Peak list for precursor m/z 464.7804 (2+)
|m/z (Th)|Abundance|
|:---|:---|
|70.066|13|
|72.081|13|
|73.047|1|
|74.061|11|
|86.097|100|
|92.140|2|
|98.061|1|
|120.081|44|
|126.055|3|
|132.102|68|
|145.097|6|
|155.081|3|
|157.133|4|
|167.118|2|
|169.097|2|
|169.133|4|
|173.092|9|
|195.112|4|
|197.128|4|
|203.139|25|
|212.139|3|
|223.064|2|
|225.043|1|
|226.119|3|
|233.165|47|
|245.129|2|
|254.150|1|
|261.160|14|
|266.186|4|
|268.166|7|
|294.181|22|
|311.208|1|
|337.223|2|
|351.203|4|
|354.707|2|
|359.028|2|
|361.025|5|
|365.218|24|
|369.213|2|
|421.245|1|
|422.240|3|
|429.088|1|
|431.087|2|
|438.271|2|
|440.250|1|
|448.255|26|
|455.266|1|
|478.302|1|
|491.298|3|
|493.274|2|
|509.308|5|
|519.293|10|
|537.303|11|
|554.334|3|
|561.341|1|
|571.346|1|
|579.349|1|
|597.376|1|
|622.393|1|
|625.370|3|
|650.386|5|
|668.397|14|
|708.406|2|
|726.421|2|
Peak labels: 132.102 [y1 +L], 203.139 [y2 +A], 571.346 [y6], 668.397 [y7 +P], 261.160 [b2 +LF], 455.266 [b4 +PP], 554.334 [b5 +V], 625.370 [b6 +A], 726.421 [b7 +T], 650.386 [y7-H2O], 708.406 [b7-H2O], 233.165 [a2], 597.376 [a6], 145.097 [internal-AT-CO], 155.081 [internal-AT-H2O], 167.118 [internal-PP-CO], 169.133 [internal-PV-CO], 173.092 [internal-AT], 195.112 [internal-PP], 197.128 [internal-PV], 245.129 [internal-FP], 268.166 [internal-PVA], 294.181 [internal-PPV], 365.218 [internal-PPVA], 369.213 [internal-PVAT], 440.250 [internal-PVATA], 537.303 [internal-PPVATA], 70.066 [P immonium], 72.081 [V immonium], 74.061 [T immonium], 86.097 [L/I immonium], 120.081 [F immonium]
Possible peptides:
- LFPPVATAL, confident
Mods: none | Theoretical neutral mass: 927.5430 Da | Mass error: +3.5 ppm | Matched intensity: 82% | Bonds covered: 7 of 8 | Neutral mass: 927.546 Da | Cleavage: one end was not made by the enzyme | Order taken from the database: L1-F2

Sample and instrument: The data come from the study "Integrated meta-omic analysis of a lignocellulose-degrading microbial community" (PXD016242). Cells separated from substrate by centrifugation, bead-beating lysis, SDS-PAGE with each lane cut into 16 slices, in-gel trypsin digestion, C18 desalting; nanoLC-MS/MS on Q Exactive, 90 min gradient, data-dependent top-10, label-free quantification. Conditions of this sample: organism: SEM1b microbial consortium (Ruminiclostridium thermocellum, Coprothermobacter proteolyticus, Methanothermobacter thermautotrophicus and others); material: cells from culture; medium: spruce cellulose medium; time: 38 h. Digestion: trypsin. Measured on Q Exactive (HCD).